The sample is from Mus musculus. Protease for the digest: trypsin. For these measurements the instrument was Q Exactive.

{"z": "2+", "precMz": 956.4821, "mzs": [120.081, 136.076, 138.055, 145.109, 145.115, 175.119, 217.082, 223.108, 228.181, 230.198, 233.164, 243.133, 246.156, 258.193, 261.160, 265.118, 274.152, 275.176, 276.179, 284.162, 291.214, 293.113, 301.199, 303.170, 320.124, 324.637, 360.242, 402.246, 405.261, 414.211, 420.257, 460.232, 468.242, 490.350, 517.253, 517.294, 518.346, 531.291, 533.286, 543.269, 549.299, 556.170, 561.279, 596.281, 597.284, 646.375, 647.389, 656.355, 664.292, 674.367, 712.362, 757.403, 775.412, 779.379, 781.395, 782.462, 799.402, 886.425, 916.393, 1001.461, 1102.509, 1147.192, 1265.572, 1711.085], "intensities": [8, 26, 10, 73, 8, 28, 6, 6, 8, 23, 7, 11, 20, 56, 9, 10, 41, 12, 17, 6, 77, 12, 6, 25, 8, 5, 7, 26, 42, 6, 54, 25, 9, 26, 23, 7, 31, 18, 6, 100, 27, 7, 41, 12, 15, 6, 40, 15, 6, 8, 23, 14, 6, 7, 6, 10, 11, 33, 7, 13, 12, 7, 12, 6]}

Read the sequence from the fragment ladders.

Precursor at m/z 956.4821 and 2+, hence neutral mass 1910.950 Da.

The y series is read from the C-terminus and starts from water plus a proton (19.018):
y1 291.214: +272.196 = K(+144.10)
y2 420.257: +129.043 = E
y3 549.299: +129.042 = E
y4 712.362: +163.063 = Y
y5 799.402: +87.040 = S
y6 886.425: +87.023 = S
y7 1001.461: +115.036 = D
y8 1102.509: +101.048 = T
y9 1265.572: +163.063 = Y
From the last y ion to the intact peptide (MH+): 646.38 = an open gap

b series, reading in from the N-terminus, initial value a proton (1.007):
b1 258.193: +257.186 = L/I with the terminal +144.10
b2 405.261: +147.068 = F
b3 518.346: +113.085 = L/I
b4 647.389: +129.043 = E

matched_peptide = (itraq4)-LFLEYTDSSYEEK(itraq4); calculated_mass = 1910.939 Da. The steps do not tell L from I, so the letters chosen there are not shown by the ladders.

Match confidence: good, 90%
Peak labels:
m/z 120.081: imm. F
m/z 136.076: imm. Y
m/z 145.109: intact tag
m/z 217.082: internal-TD
m/z 230.198: a1+
m/z 233.164: internal-FL-CO
m/z 243.133: internal-LE
m/z 258.193: b1+
m/z 261.160: internal-FL
m/z 265.118: internal-YT
m/z 291.214: y1+
m/z 293.113: internal-EY
m/z 402.246: y2-H2O+
m/z 405.261: b2+
m/z 420.257: y2+
m/z 490.350: a3+
m/z 518.346: b3+
m/z 531.291: y3-H2O+
m/z 549.299: y3+
m/z 647.389: b4+
m/z 712.362: y4+
m/z 799.402: y5+
m/z 886.425: y6+
m/z 1001.461: y7+
m/z 1102.509: y8+
m/z 1265.572: y9+